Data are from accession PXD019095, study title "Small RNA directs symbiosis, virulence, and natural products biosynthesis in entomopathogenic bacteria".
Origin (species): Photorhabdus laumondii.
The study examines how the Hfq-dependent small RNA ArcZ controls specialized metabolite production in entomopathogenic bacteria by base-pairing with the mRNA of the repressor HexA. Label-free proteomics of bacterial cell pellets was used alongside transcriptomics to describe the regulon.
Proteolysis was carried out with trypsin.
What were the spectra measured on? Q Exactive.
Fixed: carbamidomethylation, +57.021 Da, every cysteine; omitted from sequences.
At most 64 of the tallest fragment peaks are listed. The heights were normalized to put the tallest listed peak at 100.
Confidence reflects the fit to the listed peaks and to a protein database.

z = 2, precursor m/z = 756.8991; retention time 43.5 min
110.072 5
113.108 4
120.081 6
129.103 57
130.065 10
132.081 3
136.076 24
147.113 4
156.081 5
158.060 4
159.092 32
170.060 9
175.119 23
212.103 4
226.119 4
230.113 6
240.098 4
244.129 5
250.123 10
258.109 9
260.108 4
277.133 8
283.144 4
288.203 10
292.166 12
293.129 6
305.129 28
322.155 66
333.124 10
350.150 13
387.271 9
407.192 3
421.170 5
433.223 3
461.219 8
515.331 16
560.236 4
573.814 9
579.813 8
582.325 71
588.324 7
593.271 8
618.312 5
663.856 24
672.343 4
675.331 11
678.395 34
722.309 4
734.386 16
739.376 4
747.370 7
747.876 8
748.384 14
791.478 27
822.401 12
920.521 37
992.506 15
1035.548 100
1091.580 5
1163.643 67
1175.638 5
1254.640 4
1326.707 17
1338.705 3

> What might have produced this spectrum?
WYKDELYQVIR, firm, 99%

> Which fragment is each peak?
y8 (1035.55); y9²⁺ (582.33); y9 (1163.64); a2 (322.16); y7 (920.52); y5 (678.40); imm. W (159.09); y6 (791.48); y10²⁺ (663.86); imm. Y (136.08); y1 (175.12); y10 (1326.71); y4 (515.33); p-NH3²⁺ (748.38); b2 (350.15); internal YK (292.17); y2 (288.20); y3 (387.27); y9-NH3²⁺ (573.81); b4 (593.27); b3-NH3 (461.22); internal KD (244.13); b5 (722.31); internal YKD (407.19)

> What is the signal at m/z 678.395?
The ion y5 accounts for m/z 678.395: the last 5 residues (YQVIR), charge 1+.